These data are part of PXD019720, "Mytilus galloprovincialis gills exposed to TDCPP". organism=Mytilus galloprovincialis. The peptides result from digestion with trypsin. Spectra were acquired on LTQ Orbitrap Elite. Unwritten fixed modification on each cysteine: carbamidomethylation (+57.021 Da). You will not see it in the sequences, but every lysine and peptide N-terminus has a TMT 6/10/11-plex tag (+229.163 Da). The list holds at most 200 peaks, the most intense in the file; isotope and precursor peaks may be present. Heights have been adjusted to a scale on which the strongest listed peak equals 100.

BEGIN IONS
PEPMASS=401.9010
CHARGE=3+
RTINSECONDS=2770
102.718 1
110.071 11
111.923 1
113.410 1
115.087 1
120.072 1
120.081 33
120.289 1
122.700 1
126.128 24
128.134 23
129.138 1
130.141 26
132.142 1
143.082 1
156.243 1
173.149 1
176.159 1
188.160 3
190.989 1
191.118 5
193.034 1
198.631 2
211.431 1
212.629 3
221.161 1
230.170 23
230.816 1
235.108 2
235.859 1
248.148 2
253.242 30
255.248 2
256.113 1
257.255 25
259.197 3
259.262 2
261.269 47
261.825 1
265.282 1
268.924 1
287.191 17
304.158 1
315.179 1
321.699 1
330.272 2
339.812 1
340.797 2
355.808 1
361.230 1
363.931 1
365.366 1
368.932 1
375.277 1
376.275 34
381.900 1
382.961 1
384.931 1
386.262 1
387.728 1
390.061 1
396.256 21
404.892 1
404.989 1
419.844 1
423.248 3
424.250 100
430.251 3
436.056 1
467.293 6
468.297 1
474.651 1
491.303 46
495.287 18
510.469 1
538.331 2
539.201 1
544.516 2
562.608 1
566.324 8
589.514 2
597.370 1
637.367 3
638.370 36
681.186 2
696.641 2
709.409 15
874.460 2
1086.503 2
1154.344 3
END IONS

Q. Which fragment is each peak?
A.
- 110.071: imm(H)
- 115.087: internal-AA-CO
- 120.081: imm(F)
- 126.128: reporter
- 128.134: reporter
- 129.138: reporter
- 130.141: reporter
- 143.082: internal-AA
- 212.629: b2++
- 230.170: whole tag
- 248.148: b3++
- 259.197: a1+
- 287.191: b1+
- 376.275: y1+
- 396.256: a2+
- 424.250: b2+
- 467.293: a3+
- 468.297: a3+ isotope
- 491.303: y2+
- 495.287: b3+
- 538.331: a4+
- 566.324: b4+
- 638.370: y3+
- 709.409: y4+

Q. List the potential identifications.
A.
1. GHAAFDK | very high

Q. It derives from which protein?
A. C1q domain-containing protein (MGAL_10B019165, A0A8B6CXW5), residues 131 to 137 (not unique: other genes encoding it, 3).